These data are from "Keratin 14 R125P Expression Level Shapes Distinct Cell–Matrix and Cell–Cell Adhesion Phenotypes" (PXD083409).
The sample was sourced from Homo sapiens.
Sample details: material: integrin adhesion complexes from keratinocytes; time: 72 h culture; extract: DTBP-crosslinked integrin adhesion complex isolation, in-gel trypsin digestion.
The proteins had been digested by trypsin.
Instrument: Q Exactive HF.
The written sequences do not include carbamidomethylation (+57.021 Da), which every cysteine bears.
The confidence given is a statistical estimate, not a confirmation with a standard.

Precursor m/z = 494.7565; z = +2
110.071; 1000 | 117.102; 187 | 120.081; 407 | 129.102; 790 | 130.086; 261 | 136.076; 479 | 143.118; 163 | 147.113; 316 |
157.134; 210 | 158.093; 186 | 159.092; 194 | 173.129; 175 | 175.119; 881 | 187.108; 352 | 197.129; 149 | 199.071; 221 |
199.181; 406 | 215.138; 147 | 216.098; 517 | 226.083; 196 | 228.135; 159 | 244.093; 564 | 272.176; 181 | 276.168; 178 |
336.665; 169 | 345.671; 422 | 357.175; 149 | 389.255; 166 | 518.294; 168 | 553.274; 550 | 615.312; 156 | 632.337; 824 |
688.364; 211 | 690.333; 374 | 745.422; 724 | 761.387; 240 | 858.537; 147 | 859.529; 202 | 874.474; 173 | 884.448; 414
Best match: NEINELTR
P(correct): 99%
Not ruled out: none
Modified residues: none | Theoretical neutral mass: 987.4985 Da | Mass error: -0.1 ppm | Backbone bonds with an ion: 6 of 7 | Organism: Homo sapiens | Observed mass: 987.498 Da
Annotation:
110.071; 1000 [?] | 117.102; 187 [?] | 120.081; 407 [?] | 129.102; 790 [?] | 130.086; 261 [?] | 136.076; 479 [?] | 143.118; 163 [?] | 147.113; 316 [?] |
157.134; 210 [?] | 158.093; 186 [y1-NH3] | 159.092; 194 [?] | 173.129; 175 [?] | 175.119; 881 [y1] | 187.108; 352 [?] | 197.129; 149 [?] | 199.071; 221 [?] |
199.181; 406 [?] | 215.138; 147 [?] | 216.098; 517 [a2] | 226.083; 196 [b2-H2O] | 228.135; 159 [?] | 244.093; 564 [b2] | 272.176; 181 [?] | 276.168; 178 [y2] |
336.665; 169 [?] | 345.671; 422 [?] | 357.175; 149 [b3] | 389.255; 166 [y3] | 518.294; 168 [y4] | 553.274; 550 [?] | 615.312; 156 [y5-NH3] | 632.337; 824 [y5] |
688.364; 211 [?] | 690.333; 374 [?] | 745.422; 724 [y6] | 761.387; 240 [?] | 858.537; 147 [?] | 859.529; 202 [?] | 874.474; 173 [?] | 884.448; 414 [?]